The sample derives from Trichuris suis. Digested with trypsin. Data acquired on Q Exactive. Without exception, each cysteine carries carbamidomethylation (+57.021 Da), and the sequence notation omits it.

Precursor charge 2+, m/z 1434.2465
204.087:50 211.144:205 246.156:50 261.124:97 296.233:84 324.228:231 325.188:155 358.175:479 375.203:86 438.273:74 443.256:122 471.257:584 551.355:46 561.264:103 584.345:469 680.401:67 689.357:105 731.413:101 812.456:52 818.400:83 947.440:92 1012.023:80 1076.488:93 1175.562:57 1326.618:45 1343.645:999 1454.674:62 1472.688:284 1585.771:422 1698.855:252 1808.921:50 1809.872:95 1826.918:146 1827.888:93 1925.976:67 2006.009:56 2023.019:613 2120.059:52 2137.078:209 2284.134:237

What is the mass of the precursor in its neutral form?
By the relation M = (m/z − 1.00728) × 2, M is 2866.478 Da.

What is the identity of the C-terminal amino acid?
It is arginine (R).

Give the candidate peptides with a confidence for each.
- [+42.0106]-AFPIIFNPVQILEPAVEEEKGEEAR, probability 99%

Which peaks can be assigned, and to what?
246.156 -> y(2) | 375.203 -> y(3) | 561.264 -> y(5) | 689.357 -> y(6) | 818.400 -> y(7) | 947.440 -> y(8) | 1076.488 -> y(9) | 1175.562 -> y(10) | 1343.645 -> y(12) | 1472.688 -> y(13) | 1585.771 -> y(14) | 1698.855 -> y(15) | 1826.918 -> y(16) | 1925.976 -> y(17) | 2023.019 -> y(18) | 1012.023 -> y(18)++ | 2137.078 -> y(19) | 2284.134 -> y(20) | 261.124 -> b(2) | 358.175 -> b(3) | 471.257 -> b(4) | 584.345 -> b(5) | 731.413 -> b(6) | 1326.618 -> y(12)-NH3 | 1454.674 -> y(13)-H2O | 1808.921 -> y(16)-H2O | 1809.872 -> y(16)-NH3 | 2006.009 -> y(18)-NH3 | 2120.059 -> y(19)-NH3 | 211.144 -> int PI | 324.228 -> int PII | 325.188 -> int PVQ | 438.273 -> int PVQI | 551.355 -> int PVQIL | 680.401 -> int PVQILE